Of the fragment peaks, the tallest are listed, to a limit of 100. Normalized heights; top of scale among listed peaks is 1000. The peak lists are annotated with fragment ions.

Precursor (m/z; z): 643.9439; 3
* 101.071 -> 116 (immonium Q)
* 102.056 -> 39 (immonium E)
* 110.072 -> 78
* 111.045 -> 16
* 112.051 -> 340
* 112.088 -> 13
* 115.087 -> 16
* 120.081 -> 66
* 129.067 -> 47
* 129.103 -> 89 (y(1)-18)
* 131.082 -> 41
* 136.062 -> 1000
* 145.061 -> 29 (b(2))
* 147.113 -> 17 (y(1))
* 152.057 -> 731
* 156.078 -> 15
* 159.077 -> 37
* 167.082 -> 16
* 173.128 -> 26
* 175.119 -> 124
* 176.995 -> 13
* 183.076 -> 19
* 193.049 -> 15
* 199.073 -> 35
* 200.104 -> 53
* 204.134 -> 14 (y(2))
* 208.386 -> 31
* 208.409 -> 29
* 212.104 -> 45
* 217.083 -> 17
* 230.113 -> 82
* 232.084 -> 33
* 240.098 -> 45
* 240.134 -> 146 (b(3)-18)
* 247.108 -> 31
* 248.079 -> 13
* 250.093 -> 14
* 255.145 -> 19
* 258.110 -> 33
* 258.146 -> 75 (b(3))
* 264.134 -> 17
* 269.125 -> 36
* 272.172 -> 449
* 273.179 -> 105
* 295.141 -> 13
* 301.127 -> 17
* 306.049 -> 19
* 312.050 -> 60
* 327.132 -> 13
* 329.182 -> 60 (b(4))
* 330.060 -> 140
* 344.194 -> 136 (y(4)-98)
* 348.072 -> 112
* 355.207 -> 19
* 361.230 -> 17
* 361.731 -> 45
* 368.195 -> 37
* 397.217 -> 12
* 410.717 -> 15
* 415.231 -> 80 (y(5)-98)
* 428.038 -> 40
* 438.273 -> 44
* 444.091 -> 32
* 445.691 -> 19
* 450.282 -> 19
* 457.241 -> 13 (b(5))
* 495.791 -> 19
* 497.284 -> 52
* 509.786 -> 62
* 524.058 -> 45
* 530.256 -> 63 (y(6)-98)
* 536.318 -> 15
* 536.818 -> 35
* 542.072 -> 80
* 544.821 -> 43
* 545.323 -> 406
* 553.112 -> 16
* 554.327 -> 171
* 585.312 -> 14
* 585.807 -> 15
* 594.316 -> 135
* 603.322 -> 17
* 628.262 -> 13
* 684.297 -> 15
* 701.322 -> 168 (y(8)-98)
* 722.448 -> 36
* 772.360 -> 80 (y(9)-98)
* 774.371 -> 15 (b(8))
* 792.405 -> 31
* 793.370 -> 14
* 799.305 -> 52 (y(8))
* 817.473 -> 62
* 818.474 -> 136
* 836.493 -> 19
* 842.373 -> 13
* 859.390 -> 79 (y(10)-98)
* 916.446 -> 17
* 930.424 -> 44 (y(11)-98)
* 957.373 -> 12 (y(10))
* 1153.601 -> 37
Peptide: GSLAQTSEQASAGNDAAS(ph)GK (99%)
Modified residues: phosphorylation on S18
Precursor error: -0.7 ppm
Intensity explained: 18%
Bonds covered: 9 of 19
Source protein: Uncharacterized protein (NCU04199, Q1K7D5)
Residues: 282-301

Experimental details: The analysed material came from Neurospora crassa. The sample: strain: FGSC 2489; genotype: wild type; medium: Vogel's salts, pre-grown on 2% sucrose; treatment: D-galacturonic acid + L-rhamnose; dose: 1 mM each; time: 2 minute; extract: IMAC phosphopeptide enrichment. Protease: trypsin. The spectra were recorded on Q Exactive.